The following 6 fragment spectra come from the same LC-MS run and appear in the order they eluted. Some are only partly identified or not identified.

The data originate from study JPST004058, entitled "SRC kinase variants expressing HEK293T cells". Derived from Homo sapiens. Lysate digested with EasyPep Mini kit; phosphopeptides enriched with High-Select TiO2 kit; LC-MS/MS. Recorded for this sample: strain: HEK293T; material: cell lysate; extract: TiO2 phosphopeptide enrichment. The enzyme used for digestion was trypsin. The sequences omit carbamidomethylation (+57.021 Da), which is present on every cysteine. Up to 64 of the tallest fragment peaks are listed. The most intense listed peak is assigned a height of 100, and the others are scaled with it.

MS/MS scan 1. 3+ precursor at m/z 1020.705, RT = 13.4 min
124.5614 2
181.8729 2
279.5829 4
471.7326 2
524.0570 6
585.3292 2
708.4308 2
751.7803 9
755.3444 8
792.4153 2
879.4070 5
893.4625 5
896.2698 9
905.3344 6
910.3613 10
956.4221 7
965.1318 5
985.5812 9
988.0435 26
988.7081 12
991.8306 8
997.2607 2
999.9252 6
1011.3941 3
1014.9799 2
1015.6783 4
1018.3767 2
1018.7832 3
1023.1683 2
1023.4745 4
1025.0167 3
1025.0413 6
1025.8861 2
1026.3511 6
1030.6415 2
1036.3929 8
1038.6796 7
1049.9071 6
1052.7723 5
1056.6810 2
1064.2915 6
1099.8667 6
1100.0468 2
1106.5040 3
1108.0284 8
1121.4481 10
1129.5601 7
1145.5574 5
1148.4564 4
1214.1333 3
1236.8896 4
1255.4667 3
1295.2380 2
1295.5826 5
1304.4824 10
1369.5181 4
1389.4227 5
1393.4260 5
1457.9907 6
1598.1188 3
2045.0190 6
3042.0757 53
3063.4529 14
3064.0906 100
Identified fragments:
m/z 792.42: y7+
m/z 893.46: y8+
m/z 988.04: p-H3PO4+++
m/z 1393.43: b24++
Ranking:
1. NY(ph)AESDHSEDEDNDNNS(ph)ATAEESTKK (20%)
2. NY(ph)AES(ph)DHSEDEDNDNNSATAEESTKK (15%)
3. NY(ph)AESDHS(ph)EDEDNDNNSATAEESTKK (15%)
4. something else (50%)
Same sequence; the site is what is uncertain.

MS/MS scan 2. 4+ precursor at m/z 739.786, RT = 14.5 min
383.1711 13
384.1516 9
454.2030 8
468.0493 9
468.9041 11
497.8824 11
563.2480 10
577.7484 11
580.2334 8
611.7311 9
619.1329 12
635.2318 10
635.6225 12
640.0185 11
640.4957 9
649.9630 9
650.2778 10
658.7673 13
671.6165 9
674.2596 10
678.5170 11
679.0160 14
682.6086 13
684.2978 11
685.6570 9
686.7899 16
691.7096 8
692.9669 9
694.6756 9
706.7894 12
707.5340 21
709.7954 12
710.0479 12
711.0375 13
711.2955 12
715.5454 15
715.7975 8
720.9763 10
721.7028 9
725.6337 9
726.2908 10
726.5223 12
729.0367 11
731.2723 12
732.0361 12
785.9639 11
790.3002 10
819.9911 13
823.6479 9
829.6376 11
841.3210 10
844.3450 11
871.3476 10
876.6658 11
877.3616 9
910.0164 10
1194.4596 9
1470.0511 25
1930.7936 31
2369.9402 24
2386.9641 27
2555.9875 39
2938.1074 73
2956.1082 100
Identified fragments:
m/z 383.17: b4-H2O+
m/z 384.15: b4-NH3+
m/z 454.20: b5-H2O+
m/z 684.30: b7-H2O+
m/z 785.96: y21+++
m/z 910.02: y25+++
m/z 2386.96: y22-H3PO4+
m/z 2555.99: y23+
m/z 2956.11: p+
Ranking:
1. NNTAAETEDDES(ph)DGEDRGGGTSGS(ph)LRR (10%)
2. NNTAAET(ph)EDDES(ph)DGEDRGGGTSGSLRR (10%)
3. NNTAAETEDDES(ph)DGEDRGGGTS(ph)GSLRR (10%)
4. NNTAAETEDDES(ph)DGEDRGGGT(ph)SGSLRR (5%)
5. something else (65%)
Same sequence; the site is what is uncertain.

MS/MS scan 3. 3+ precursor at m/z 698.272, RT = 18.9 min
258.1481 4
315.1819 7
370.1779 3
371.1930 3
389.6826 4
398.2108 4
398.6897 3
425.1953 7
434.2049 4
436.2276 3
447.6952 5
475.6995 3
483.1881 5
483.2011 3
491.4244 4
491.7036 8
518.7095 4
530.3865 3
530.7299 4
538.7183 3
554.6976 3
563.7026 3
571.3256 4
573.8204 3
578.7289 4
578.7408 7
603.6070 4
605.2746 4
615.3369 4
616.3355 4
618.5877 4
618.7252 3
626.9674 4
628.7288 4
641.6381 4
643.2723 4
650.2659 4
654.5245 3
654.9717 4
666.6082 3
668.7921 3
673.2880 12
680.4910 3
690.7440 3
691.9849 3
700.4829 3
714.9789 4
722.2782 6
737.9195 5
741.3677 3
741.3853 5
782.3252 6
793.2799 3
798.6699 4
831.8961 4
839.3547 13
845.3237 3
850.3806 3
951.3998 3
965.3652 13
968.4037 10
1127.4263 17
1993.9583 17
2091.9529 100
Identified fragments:
m/z 258.15: y2-H2O+
m/z 315.18: b3+
m/z 370.18: b7-H3PO4++
m/z 371.19: y7-H3PO4++
m/z 398.21: b4-H3PO4+
m/z 398.69: b8-H3PO4++
m/z 434.20: b9-H3PO4++
m/z 475.70: y8-H2O++
m/z 483.19: b9++
m/z 554.70: b10-NH3++
m/z 578.74: b11-H3PO4++
m/z 615.34: y5+
m/z 618.73: b11-H2O++
m/z 690.74: b13-H3PO4++
m/z 722.28: b6+
m/z 741.39: y7-H3PO4+
m/z 782.33: y6+
m/z 839.35: y7+
m/z 965.37: b9+
m/z 968.40: y8+
Ranking:
1. TRGT(ph)PEDGACEGS(ph)PLEEK (90%)
2. T(ph)RGTPEDGACEGS(ph)PLEEK (5%)
Same sequence; the site is what is uncertain.
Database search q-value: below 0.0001
Protein's organism: Homo sapiens
Residues the ladder does not order: T1-G3, T4-E6, D7-A9, P14-K18

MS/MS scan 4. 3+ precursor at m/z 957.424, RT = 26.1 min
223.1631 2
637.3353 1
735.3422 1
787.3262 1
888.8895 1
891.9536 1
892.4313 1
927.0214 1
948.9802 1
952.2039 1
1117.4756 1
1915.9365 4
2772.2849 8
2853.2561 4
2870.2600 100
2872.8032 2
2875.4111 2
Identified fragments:
m/z 637.34: b5+
m/z 735.34: y13++
m/z 1117.48: y19++
m/z 2870.26: p+
Ranking:
1. HIKEEPLS(ph)EEEPCTSTAIAS(ph)PEKK (35%)
2. HIKEEPLS(ph)EEEPCTS(ph)TAIASPEKK (5%)
3. something else (60%)
Same sequence; the site is what is uncertain.

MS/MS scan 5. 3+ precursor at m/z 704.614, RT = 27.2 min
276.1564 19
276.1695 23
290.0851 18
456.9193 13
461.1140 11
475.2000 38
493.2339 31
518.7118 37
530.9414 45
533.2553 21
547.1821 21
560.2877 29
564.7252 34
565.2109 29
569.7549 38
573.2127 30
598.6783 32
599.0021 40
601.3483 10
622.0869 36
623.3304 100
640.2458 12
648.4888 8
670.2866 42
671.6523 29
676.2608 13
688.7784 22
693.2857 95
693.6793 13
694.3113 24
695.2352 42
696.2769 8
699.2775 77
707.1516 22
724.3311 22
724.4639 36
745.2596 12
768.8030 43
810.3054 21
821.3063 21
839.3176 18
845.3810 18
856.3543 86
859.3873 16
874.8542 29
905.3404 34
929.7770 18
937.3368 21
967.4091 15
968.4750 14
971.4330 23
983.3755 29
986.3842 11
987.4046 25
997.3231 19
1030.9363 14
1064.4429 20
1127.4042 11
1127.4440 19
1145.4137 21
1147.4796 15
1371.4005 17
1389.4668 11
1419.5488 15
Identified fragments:
m/z 276.16: y2+
m/z 475.20: b7-H2O++
m/z 533.26: y4+
m/z 547.18: CQEE internal
m/z 573.21: y8++
m/z 623.33: b5+
m/z 676.26: y5-NH3+
m/z 693.29: y5+
m/z 745.26: y10++
m/z 839.32: y6-NH3+
m/z 856.35: y6+
m/z 967.41: b7+
m/z 983.38: b14++
m/z 1127.40: y8-H2O+
m/z 1127.44: b8+
m/z 1145.41: y8+
m/z 1371.40: y9-NH3+
m/z 1419.55: b10+
Ranking:
1. LHCIVTY(ph)CEYCQEEK (98%)
Protein's organism: Homo sapiens
Residues the ladder does not order: L1-V5, T6-Y7, Q12-E13

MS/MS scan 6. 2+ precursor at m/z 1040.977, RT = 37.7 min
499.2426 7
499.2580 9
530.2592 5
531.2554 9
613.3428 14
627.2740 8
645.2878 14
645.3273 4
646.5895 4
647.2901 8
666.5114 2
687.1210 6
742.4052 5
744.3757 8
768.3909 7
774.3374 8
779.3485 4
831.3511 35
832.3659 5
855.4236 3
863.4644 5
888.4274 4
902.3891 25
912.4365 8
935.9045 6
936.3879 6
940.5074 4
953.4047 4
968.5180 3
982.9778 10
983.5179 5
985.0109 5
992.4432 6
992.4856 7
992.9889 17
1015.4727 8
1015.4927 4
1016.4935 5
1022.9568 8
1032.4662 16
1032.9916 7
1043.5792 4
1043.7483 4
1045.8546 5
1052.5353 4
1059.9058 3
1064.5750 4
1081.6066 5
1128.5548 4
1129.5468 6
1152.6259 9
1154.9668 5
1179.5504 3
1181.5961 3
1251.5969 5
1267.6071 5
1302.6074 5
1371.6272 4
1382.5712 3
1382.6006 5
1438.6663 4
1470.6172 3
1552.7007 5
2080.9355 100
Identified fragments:
m/z 499.24: y9-H2O++
m/z 499.26: b5+
m/z 530.26: y4+
m/z 627.27: y5-H2O+
m/z 645.29: y5+
m/z 768.39: b8-H3PO4+
m/z 774.34: y6+
m/z 779.35: b7+
m/z 831.35: y7+
m/z 855.42: b9-H3PO4+
m/z 902.39: y8+
m/z 936.39: b9-NH3+
m/z 953.40: b9+
m/z 968.52: b10-H3PO4+
m/z 1015.47: y9+
m/z 1032.47: p-NH3++
m/z 1081.61: b11-H3PO4+
m/z 1128.55: y10+
m/z 1152.63: b12-H3PO4+
m/z 1179.55: b11+
m/z 1302.61: y12+
m/z 1371.63: y13-H3PO4+
Ranking:
1. AAVQELS(ph)SSILAGEDPEER (50%)
2. AAVQELSS(ph)SILAGEDPEER (25%)
3. AAVQELSSS(ph)ILAGEDPEER (25%)
Same sequence; the site is what is uncertain.
Protein's organism: Homo sapiens